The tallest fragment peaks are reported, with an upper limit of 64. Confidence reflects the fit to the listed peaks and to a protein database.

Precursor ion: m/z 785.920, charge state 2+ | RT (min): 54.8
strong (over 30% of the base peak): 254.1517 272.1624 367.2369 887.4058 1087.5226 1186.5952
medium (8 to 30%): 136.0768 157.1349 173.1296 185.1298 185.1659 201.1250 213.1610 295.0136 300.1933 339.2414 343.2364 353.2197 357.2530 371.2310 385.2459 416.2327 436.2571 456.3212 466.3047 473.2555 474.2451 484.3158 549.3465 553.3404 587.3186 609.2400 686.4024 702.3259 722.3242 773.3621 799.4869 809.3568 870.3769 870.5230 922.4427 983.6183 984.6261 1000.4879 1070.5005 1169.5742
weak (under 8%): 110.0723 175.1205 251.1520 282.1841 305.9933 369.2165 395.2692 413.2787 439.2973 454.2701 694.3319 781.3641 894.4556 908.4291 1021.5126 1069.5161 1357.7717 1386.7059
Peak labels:
110.0723 → imm H
157.1349 → a2
173.1296 → int SL-28
185.1298 → b2
185.1659 → int LV-28
201.1250 → int SL
213.1610 → int LV
251.1520 → int HL
254.1517 → b3-18
272.1624 → b3
282.1841 → int SLV-18
300.1933 → int SLV
357.2530 → a4
367.2369 → b4-18
371.2310 → int ASLV
385.2459 → b4
413.2787 → int LVSI
416.2327 → y3
456.3212 → a5
466.3047 → b5-18
473.2555 → y4
484.3158 → b5
553.3404 → b6-18
702.3259 → y6
773.3621 → y7
870.3769 → y8-17
887.4058 → y8
1000.4879 → y9
1069.5161 → y10-18
1070.5005 → y10-17
1087.5226 → y10
1169.5742 → y11-17
1186.5952 → y11
1386.7059 → y13
Candidates: {"LASLVSINADNGHLF": "very strong"}
Mods: none
Formula: C70H111N19O22
Cleavages seen: 10 of 14
Neutral mass: 1569.825 Da

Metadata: Species: Homo sapiens. Precursors were fragmented using HCD.